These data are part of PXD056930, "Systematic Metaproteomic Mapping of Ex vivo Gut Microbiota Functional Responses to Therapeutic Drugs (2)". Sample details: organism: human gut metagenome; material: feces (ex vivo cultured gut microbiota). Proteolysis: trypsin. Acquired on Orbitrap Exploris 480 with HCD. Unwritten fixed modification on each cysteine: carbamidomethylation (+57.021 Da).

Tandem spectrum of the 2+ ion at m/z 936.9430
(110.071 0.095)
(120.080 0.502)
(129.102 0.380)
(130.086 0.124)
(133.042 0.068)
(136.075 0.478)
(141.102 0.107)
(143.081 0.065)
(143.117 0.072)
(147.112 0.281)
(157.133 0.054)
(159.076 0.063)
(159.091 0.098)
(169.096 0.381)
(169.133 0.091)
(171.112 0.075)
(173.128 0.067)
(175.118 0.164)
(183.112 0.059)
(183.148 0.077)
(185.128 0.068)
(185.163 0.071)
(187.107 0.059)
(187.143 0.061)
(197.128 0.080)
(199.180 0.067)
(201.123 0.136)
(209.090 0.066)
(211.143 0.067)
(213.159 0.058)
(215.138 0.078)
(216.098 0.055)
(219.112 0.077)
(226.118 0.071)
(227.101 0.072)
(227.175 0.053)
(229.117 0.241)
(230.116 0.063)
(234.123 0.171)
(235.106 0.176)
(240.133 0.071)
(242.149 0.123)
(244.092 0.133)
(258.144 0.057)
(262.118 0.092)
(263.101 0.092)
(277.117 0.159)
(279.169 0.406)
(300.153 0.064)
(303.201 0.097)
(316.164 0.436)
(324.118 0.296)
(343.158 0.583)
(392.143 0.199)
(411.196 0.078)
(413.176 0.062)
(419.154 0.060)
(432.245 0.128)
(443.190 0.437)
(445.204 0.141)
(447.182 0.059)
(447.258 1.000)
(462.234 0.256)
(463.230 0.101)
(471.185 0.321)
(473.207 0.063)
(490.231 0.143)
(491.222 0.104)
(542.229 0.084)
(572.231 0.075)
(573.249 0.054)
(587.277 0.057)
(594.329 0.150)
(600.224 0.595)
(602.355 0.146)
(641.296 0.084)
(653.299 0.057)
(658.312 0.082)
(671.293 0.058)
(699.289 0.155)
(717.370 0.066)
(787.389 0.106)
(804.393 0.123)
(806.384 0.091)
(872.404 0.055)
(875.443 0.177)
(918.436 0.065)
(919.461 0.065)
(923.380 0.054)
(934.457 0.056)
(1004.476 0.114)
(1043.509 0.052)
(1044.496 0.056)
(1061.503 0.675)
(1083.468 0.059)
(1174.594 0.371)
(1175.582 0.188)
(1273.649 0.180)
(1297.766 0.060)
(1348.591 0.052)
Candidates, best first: {"(-17.03)-QPDFEVIGEASDGLEGVK": "99%"}
Modifications: cyclisation to pyroglutamate on the N-terminus
Monoisotopic mass: 1871.8789 Da
Error: -4.0 ppm
Matched intensity: 39%
Fragment matches: 147.112 -> y1, 303.201 -> y3, 432.245 -> y4, 602.355 -> y6, 717.370 -> y7, 804.393 -> y8, 875.443 -> y9, 1004.476 -> y10, 1061.503 -> y11, 1174.594 -> y12, 1273.649 -> y13, 209.090 -> b2, 324.118 -> b3, 471.185 -> b4, 600.224 -> b5, 699.289 -> b6, 129.102 -> y1-H2O, 130.086 -> y1-NH3, 787.389 -> y8-NH3, 1043.509 -> y11-H2O, 1044.496 -> y11-NH3, 872.404 -> y17-H2O++, 443.190 -> a4, 572.231 -> a5, 300.153 -> internal IGE, 392.143 -> internal DFE, 120.080 -> Imm-F